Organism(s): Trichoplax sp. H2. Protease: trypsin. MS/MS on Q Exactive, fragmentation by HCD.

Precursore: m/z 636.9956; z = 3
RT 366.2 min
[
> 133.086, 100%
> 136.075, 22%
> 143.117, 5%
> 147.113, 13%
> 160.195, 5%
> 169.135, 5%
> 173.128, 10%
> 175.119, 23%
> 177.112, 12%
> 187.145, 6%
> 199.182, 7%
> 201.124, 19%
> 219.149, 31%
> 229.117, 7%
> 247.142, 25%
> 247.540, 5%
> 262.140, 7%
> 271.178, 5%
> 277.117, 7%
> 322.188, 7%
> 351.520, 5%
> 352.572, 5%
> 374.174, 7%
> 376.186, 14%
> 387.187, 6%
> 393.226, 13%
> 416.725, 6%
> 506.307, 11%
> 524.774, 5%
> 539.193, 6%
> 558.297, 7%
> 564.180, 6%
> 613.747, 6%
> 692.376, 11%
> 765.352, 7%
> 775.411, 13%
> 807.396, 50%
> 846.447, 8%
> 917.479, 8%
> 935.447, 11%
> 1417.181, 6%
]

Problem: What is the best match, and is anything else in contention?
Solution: VFEVSLADLQN(deam)GEIAFR
Estimated probability: 99%

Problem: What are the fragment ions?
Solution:
- y7+, 807.396
- a2+, 219.149
- b2+, 247.142
- y1+, 175.119
- b3+, 376.186
- y3+, 393.226
- y6+, 692.376
- y8+, 935.447
- y4+, 506.307
- y2+, 322.188
- internal-SLAD, 387.187
- y9++, 524.774

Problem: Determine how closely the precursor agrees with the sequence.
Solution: By calculation the m/z is 636.9949, which means an error of +1.1 ppm.

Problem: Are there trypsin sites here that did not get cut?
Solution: None were missed.

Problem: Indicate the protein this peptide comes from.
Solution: Small ribosomal subunit protein eS1 (TRIADDRAFT_36460, B3S6Y0, Trichoplax adhaerens), residues 65 to 81.